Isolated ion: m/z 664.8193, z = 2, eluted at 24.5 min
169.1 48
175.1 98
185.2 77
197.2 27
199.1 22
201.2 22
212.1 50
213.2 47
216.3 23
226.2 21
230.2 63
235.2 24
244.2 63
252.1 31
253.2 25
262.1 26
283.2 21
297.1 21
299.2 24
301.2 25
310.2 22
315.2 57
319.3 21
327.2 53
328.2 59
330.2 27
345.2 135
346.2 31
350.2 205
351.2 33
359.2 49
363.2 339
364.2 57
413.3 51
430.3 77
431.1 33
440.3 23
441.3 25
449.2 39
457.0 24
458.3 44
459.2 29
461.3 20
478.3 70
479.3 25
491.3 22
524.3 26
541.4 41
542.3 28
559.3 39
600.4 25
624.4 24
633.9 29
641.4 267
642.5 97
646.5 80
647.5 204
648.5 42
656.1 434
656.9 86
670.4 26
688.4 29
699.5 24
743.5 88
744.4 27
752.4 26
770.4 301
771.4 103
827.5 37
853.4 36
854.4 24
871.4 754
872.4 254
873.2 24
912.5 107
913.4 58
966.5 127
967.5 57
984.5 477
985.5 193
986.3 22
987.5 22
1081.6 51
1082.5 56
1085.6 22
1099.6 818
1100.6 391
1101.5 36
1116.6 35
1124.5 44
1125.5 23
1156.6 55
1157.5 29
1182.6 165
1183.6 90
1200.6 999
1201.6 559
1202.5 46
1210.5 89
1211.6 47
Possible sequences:
  KTDLTEYDTSR	0.99
Modified residues: none
Bonds covered: 10 of 10
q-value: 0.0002
Stretches of unproven order: none
Identified fragments:
* 175.1 = y1
* 212.1 = b2-H2O
* 230.2 = b2
* 244.2 = y2-H2O
* 262.1 = y2
* 327.2 = b3-H2O
* 328.2 = b3-NH3
* 345.2 = b3
* 363.2 = y3
* 364.2 = y3 M+1
* 430.3 = a4
* 440.3 = b4-H2O
* 441.3 = b4-NH3
* 458.3 = b4
* 461.3 = y4-NH3
* 478.3 = y4
* 479.3 = y4 M+1
* 541.4 = b5-H2O
* 559.3 = b5
* 624.4 = y5-NH3
* 641.4 = y5
* 642.5 = y5 M+1
* 656.1 = prec-H2O²⁺
* 670.4 = b6-H2O
* 688.4 = b6
* 752.4 = y6-H2O
* 770.4 = y6
* 771.4 = y6 M+1
* 853.4 = y7-H2O
* 871.4 = y7
* 872.4 = y7 M+1
* 966.5 = b8
* 984.5 = y8
* 985.5 = y8 M+1
* 1081.6 = y9-H2O
* 1099.6 = y9
* 1100.6 = y9 M+1
* 1182.6 = y10-H2O
* 1200.6 = y10
* 1201.6 = y10 M+1

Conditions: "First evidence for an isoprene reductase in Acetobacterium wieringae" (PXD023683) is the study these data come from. Recorded for this sample: organism: enrichment culture (Acetobacterium wieringae and Comamonas sp.); material: cells; medium: H2/bicarbonate minimal medium; treatment: no isoprene; time: 10 days. Proteolysis was carried out with trypsin. Recorded with HCD fragmentation (instrument: Orbitrap Fusion Lumos). Expect fragment mass errors of up to 0.5 m/z.